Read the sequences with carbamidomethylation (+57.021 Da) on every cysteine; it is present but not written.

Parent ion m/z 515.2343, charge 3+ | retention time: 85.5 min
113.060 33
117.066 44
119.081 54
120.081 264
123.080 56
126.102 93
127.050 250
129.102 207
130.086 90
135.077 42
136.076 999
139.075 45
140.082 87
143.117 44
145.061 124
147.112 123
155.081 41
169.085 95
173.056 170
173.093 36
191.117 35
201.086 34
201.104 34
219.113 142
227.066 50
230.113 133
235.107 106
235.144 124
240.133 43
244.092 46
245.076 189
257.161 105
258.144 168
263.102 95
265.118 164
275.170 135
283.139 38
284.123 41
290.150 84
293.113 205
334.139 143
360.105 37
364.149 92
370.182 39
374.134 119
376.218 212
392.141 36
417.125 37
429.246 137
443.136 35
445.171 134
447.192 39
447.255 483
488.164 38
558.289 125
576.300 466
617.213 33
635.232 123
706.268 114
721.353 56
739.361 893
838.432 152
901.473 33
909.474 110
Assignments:
- 147.112: y1+
- 275.170: y2+
- 376.218: y3+
- 447.255: y4+
- 576.300: y5+
- 739.361: y6+
- 370.182: y6++
- 838.432: y7+
- 909.474: y8+
- 173.056: b2+
- 417.125: b4+
- 635.232: b6+
- 706.268: b7+
- 129.102: y1-H2O+
- 130.086: y1-NH3+
- 257.161: y2-H2O+
- 258.144: y2-NH3+
- 429.246: y4-H2O+
- 558.289: y5-H2O+
- 721.353: y6-H2O+
- 617.213: b6-H2O+
- 145.061: a2+
- 155.081: int. AT-H2O
- 173.093: int. AT
- 191.117: int. FA-CO
- 201.086: int. EA
- 219.113: int. FA
- 227.066: int. DE-H2O
- 230.113: int. TQ
- 235.107: int. DF-CO
- 245.076: int. DE
- 263.102: int. DF
- 265.118: int. YE-CO
- 290.150: int. FAA
- 293.113: int. YE
- 334.139: int. DFA
- 360.105: int. DED
- 364.149: int. YEA
- 120.081: F immonium
- 136.076: Y immonium
Assignment: GDEDFAAVYEATQK, probability 99%
Modified residues: none; Formula: C67H98N16O26; Calculated mass: 1542.6838 Da; Mass error: -1.8 ppm; Cleavages seen: 10 of 13; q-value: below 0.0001; Protein match: Uncharacterized protein (CHLRE_11g467617v5, A0A2K3D7G8); Stretches of unproven order: G1-D2, E3-D4, F5-A6

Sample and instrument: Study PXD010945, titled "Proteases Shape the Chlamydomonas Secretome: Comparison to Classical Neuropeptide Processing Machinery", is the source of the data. The sample material stems from Chlamydomonas reinhardtii. Experimental condition: material: soluble secretome of mating gametes; extract: SDS-PAGE gel slice, tryptic digest. Protease: trypsin. Tandem mass spectra were obtained on Orbitrap Fusion.